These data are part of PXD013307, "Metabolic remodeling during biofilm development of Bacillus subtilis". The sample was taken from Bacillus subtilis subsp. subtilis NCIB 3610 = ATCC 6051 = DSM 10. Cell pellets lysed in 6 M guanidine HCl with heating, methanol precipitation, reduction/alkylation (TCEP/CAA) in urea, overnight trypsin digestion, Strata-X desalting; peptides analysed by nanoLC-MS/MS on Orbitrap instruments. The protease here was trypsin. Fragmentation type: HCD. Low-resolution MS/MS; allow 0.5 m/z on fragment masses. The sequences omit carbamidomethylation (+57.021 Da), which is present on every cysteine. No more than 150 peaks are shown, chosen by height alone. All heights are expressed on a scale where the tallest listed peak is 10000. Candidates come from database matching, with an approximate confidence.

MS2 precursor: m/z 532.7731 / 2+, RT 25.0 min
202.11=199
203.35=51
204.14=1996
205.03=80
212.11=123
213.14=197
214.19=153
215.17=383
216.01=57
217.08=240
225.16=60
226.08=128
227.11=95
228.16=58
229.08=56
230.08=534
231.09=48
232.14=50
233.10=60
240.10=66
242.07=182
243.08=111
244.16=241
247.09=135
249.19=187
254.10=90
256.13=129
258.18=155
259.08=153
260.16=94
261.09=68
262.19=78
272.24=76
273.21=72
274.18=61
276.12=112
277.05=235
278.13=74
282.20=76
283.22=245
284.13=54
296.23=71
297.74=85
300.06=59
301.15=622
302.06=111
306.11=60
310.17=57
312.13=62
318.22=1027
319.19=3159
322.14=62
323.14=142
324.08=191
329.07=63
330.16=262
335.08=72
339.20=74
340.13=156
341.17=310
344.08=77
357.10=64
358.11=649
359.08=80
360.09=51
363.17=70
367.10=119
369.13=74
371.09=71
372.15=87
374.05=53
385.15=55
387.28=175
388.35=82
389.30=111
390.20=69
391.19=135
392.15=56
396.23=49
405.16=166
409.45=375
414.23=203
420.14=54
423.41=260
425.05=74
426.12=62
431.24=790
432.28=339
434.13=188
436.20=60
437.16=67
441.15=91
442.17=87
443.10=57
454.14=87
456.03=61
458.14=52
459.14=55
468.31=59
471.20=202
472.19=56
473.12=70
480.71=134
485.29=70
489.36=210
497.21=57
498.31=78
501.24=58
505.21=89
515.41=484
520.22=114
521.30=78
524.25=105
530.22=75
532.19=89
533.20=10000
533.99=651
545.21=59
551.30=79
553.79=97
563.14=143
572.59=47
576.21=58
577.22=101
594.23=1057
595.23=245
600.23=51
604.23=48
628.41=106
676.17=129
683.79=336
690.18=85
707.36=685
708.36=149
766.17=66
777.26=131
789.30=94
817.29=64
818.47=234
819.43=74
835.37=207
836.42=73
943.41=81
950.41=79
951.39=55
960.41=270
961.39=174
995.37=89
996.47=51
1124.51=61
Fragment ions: 204.14 -> y2 +GK, 318.22 -> y3 +N, 431.24 -> y4 +I, 594.23 -> y5 +Y, 707.36 -> y6 +L, 835.37 -> y7 +Q, 950.41 -> y8 +D, 230.08 -> b2 +ND, 358.11 -> b3 +Q, 471.20 -> b4 +L, 301.15 -> y3-NH3, 414.23 -> y4-NH3, 818.47 -> y7-NH3, 212.11 -> b2-H2O, 340.13 -> b3-H2O, 341.17 -> b3-NH3, 454.14 -> b4-NH3, 202.11 -> a2, 330.16 -> a3, 359.08 -> b3 13C, 472.19 -> b4 13C, 595.23 -> y5 13C, 708.36 -> y6 13C, 819.43 -> y7-NH3 13C, 836.42 -> y7 13C, 951.39 -> y8 13C
Sequence: NDQLYINGK
Assignment confidence: 0.99
Modifications: none
Elemental formula: C46H73N13O16
Calculated monoisotopic mass: 1063.5298 Da
Backbone bonds with an ion: 7 of 8
Order taken from the database: G8-K9